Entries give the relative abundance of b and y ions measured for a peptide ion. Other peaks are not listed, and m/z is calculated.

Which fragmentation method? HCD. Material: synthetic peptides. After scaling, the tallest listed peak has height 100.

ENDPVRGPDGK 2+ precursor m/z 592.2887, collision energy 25
	204.134|100 (y(2))
	413.233|100 (y(8) 2+)
	527.767|25 (y(10) 2+)
	825.458|50 (y(8))
	980.443|75 (b(9))

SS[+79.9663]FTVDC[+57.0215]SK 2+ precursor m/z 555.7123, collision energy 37
	147.113|19 (y(1))
	234.145|32 (y(2))
	255.038|4 (b(2))
	394.175|63 (y(3))
	509.202|91 (y(4))
	608.271|70 (y(5))
	709.319|100 (y(6))
	856.387|7 (y(7))

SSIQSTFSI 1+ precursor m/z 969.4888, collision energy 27
	288.155|31 (b(3))
	366.202|36 (y(3))
	416.214|100 (b(4))
	503.246|25 (b(5))
	554.282|23 (y(5))
	604.294|24 (b(6))
	682.341|30 (y(6))
	751.362|23 (b(7))

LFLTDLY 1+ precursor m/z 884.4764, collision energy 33
	182.081|4 (y(1))
	261.160|100 (b(2))
	295.165|16 (y(2))
	374.244|24 (b(3))
	410.192|2 (y(3))
	475.292|8 (b(4))
	511.240|2 (y(4))
	590.318|22 (b(5))
	624.324|1 (y(5))
	703.403|3 (b(6))

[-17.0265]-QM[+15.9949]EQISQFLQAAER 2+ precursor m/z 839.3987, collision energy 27
	175.119|12 (y(1))
	259.075|19 (b(2))
	304.162|16 (y(2))
	375.199|24 (y(3))
	388.117|19 (b(3))
	446.236|40 (y(4))
	516.176|87 (b(4))
	574.294|35 (y(5))
	629.260|47 (b(5))
	645.844|4 (y(11) 2+)
	687.378|28 (y(6))
	716.292|10 (b(6))
	834.447|35 (y(7))
	844.351|2 (b(7))
	962.505|21 (y(8))
	991.419|23 (b(8))
	1049.537|100 (y(9))
	1104.503|3 (b(9))
	1162.621|22 (y(10))
	1290.680|3 (y(11))
	1303.599|4 (b(11))

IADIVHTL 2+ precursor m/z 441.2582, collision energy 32
	132.102|14 (y(1))
	185.128|44 (b(2))
	233.150|11 (y(2))
	300.155|36 (b(3))
	370.208|100 (y(3))
	469.277|17 (y(4))
	582.361|10 (y(5))
	697.388|37 (y(6))
	750.414|25 (b(7))
	768.425|53 (y(7))

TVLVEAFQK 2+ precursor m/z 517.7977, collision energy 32
	147.113|3 (y(1))
	201.123|62 (b(2))
	275.171|11 (y(2))
	314.207|15 (b(3))
	422.240|14 (y(3))
	493.277|20 (y(4))
	622.320|43 (y(5))
	721.388|44 (y(6))
	834.472|100 (y(7))

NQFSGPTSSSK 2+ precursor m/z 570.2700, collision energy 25
	147.113|2 (y(1))
	234.145|3 (y(2))
	243.109|82 (b(2))
	321.177|4 (y(3))
	375.685|1 (y(8) 2+)
	390.177|25 (b(3))
	408.209|6 (y(4))
	449.219|2 (y(9) 2+)
	477.209|7 (b(4))
	513.249|6 (y(10) 2+)
	606.309|15 (y(6))
	663.331|32 (y(7))
	750.363|66 (y(8))
	897.431|100 (y(9))

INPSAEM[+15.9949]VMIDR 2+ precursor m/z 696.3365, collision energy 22
	228.134|10 (b(2))
	290.146|1 (y(2))
	403.230|2 (y(3))
	534.270|2 (y(4))
	582.773|100 (y(10) 2+)
	633.339|1 (y(5))
	639.794|6 (y(11) 2+)
	780.374|1 (y(6))
	909.417|3 (y(7))
	980.454|3 (y(8))
	1067.486|2 (y(9))
	1164.539|16 (y(10))

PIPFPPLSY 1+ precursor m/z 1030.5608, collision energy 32
	211.144|6 (b(2))
	308.197|11 (b(3))
	455.265|2 (b(4))
	479.250|5 (y(4))
	552.318|4 (b(5))
	576.303|100 (y(5))
	723.371|2 (y(6))
	820.424|7 (y(7))

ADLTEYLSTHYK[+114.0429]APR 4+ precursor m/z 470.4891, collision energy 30
	175.119|16 (y(1))
	187.071|9 (b(2))
	272.172|10 (y(2))
	300.155|7 (b(3))
	343.209|12 (y(3))
	396.216|3 (y(9) 3+)
	401.203|7 (b(4))
	443.238|35 (y(6) 2+)
	493.762|20 (y(7) 2+)
	530.246|8 (b(5))
	537.278|100 (y(8) 2+)
	585.347|23 (y(4))
	593.820|65 (y(9) 2+)
	647.801|15 (b(11) 2+)
	675.352|30 (y(10) 2+)
	693.309|6 (b(6))
	739.873|11 (y(11) 2+)
	748.410|29 (y(5))
	790.397|15 (y(12) 2+)
	885.469|8 (y(6))
	1073.549|5 (y(8))